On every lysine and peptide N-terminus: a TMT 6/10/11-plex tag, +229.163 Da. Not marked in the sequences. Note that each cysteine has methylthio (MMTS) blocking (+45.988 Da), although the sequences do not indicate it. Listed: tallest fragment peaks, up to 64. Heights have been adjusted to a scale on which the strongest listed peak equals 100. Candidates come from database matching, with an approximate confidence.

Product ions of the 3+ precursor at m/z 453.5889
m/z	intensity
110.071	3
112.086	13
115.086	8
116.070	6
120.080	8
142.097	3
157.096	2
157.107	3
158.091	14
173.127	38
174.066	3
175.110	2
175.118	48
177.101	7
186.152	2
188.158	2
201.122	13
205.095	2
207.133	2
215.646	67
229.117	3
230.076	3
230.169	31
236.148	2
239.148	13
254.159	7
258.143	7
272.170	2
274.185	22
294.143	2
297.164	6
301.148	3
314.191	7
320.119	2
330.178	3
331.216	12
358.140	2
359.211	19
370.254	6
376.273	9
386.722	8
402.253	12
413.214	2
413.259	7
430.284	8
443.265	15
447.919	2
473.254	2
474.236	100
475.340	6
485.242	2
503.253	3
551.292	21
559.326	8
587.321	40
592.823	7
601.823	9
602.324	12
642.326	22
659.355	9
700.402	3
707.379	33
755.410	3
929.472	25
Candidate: EDILGGDVRR
Confidence: 99%
Modifications: only the fixed ones
Calculated mass: 1357.7517 Da
Intensity explained: 64%
Bonds covered: 7 of 9
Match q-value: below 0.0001
Observed mass: 1357.745 Da
Labelled peaks: y1 at 175.118, y2 at 331.216, y3 at 430.284, y3^2 at 215.646, y6 at 659.355, y6^2 at 330.178, y7^2 at 386.722, y8^2 at 443.265, b1 at 359.211, b2 at 474.236, b3 at 587.321, b4 at 700.402, b7 at 929.472, b9^2 at 592.823, y1-H2O at 157.107, y1-NH3 at 158.091, y2-NH3 at 314.191, y3-NH3 at 413.259, y3-NH3^2 at 207.133, y6-NH3 at 642.326, y7-NH3 at 755.410, a3 at 559.326, int DI-CO at 201.122, int DI at 229.117, int GGD at 230.076, Imm-R-NH3 at 112.086, whole tag at 230.169

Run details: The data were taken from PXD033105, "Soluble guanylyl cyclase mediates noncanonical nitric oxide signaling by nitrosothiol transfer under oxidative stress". The study covers Mus musculus and Rattus norvegicus. The sample was digested using trypsin. The experiment used Q Exactive HF as its mass spectrometer.